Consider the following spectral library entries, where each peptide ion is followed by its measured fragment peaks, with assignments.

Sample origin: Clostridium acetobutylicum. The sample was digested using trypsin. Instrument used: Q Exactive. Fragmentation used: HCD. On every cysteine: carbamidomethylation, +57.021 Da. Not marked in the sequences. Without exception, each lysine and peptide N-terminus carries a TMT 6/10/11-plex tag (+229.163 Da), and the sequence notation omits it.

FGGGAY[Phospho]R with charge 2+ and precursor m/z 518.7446
(110.071,9.7)
(112.086,14.5) <immonium R-NH3>
(115.086,7.1)
(116.070,6.0)
(120.080,4.8) <immonium F>
(136.061,8.6)
(136.075,8.2) <immonium Y>
(149.044,18.4)
(158.091,17.7) <y1-NH3>
(167.054,20.0)
(173.148,4.5)
(175.118,38.1) <y1>
(175.155,6.6)
(176.158,11.6)
(188.158,9.3)
(189.101,4.2)
(216.040,46.0) <immonium Y(ph)>
(223.062,4.9)
(230.168,100.0) <whole tag>
(239.092,6.7)
(248.179,10.8)
(281.048,12.3)
(286.056,6.7)
(299.059,95.2)
(344.974,22.2)
(349.241,12.8) <a1>
(359.025,10.4)
(376.272,21.2)
(377.236,18.9) <b1>
(401.119,13.8) <y2-NH3>
(410.578,12.7)
(415.033,11.7)
(434.256,5.7) <b2>
(442.615,6.3)
(469.752,10.3) <precursor-H3PO4 2+>
(478.757,96.5)
(486.965,24.7)
(491.278,5.6) <b3>
(492.590,5.5)
(492.968,10.9)
(495.737,6.0)
(497.730,5.3)
(509.735,14.8) <precursor-H2O 2+>
(513.240,7.2)
(546.203,5.6) <y4>
(548.298,21.7) <b4>
(591.340,18.7) <a5>
(603.225,9.0) <y5>
(615.364,20.4)
(619.336,40.8) <b5>
(660.245,35.7) <y6>
(781.370,6.3)
(782.393,5.0)
(798.382,7.3)
(799.382,15.4)
(800.396,4.5)
(802.390,7.6)
(807.311,19.7)
(834.369,4.5)
(861.321,14.0)
(864.334,5.0)
(878.348,33.9)
(879.348,64.3)
(882.356,28.0)
Confidence: firm, 99%